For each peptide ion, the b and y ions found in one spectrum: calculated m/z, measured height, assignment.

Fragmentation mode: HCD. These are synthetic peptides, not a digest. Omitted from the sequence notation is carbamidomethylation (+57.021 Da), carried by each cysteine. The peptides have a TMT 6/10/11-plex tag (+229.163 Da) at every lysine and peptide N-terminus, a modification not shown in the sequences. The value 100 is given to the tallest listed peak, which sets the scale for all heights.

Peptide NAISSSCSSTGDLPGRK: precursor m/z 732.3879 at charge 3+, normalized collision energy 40
266.692	2	y(2)++
343.729	16	y(4)++
344.213	34	b(1)
376.276	39	y(1)
400.271	100	y(5)++
415.250	52	b(2)
457.785	4	y(6)++
528.334	39	b(3)
536.819	5	y(8)++
580.335	3	y(9)++
589.398	2	y(3)
615.366	21	b(4)
623.851	3	y(10)++
686.451	17	y(4)
702.398	16	b(5)
747.383	5	y(12)++
789.430	15	b(6)
790.899	6	y(13)++
799.535	28	y(5)
834.415	17	y(14)++
890.957	6	y(15)++
926.475	6	y(16)++
949.461	8	b(7)
971.584	6	y(7)
1036.493	5	b(8)
1072.631	4	y(8)
1123.525	3	b(9)
1159.663	7	y(9)
1246.695	5	y(10)
1396.621	18	b(12)
1406.726	5	y(11)
1667.822	5	y(14)

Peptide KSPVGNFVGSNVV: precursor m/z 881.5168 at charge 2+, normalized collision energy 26
475.251	1	y(5)
521.326	2	b(6)++
574.320	2	y(6)
587.428	5	b(1)
594.861	12	b(7)++
644.395	32	b(8)++
672.906	10	b(9)++
674.460	4	b(2)
716.422	16	b(10)++
773.443	60	b(11)++
822.977	100	b(12)++
870.581	5	b(4)
892.452	1	y(9)
1041.646	2	b(6)
1088.573	2	y(11)
1188.714	2	b(7)
1287.782	4	b(8)

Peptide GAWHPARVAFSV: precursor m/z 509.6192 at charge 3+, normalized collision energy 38
118.086	19	y(1)
120.081	23	imm. F
205.118	28	y(2)
287.192	8	b(1)
341.187	9	b(4)++
358.229	58	b(2)
423.745	3	y(8)++
425.232	2	b(6)++
492.275	1	y(9)++
503.283	14	b(7)++
544.308	72	b(3)
552.817	9	b(8)++
588.335	29	b(9)++
661.870	13	b(10)++
678.393	3	y(6)
681.367	20	b(4)
705.386	4	b(11)++
749.430	11	y(7)
846.483	100	y(8)
983.542	2	y(9)

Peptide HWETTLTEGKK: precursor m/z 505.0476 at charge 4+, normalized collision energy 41
184.118	3	b(1)++
277.158	19	b(2)++
341.679	29	b(3)++
367.229	100	b(1)
376.276	26	y(1)
392.203	7	b(4)++
395.781	36	y(3)++
442.727	1	b(5)++
460.302	29	y(4)++
510.826	79	y(5)++
553.308	26	b(2)
567.368	33	y(6)++
617.892	16	y(7)++
668.416	11	y(8)++
682.351	22	b(3)
732.937	2	y(9)++
783.399	6	b(4)
790.555	4	y(3)
884.446	4	b(5)
919.598	2	y(4)
1020.645	3	y(5)

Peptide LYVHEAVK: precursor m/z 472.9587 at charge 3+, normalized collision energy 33
238.176	2	y(2)++
343.254	8	b(1)
371.726	63	b(4)++
376.276	52	y(1)
406.745	16	y(5)++
436.247	54	b(5)++
456.279	1	y(6)++
471.766	29	b(6)++
475.344	52	y(2)
506.318	43	b(2)
521.300	3	b(7)++
537.811	1	y(7)++
546.381	69	y(3)
605.386	100	b(3)
675.424	43	y(4)
742.445	6	b(4)
812.483	3	y(5)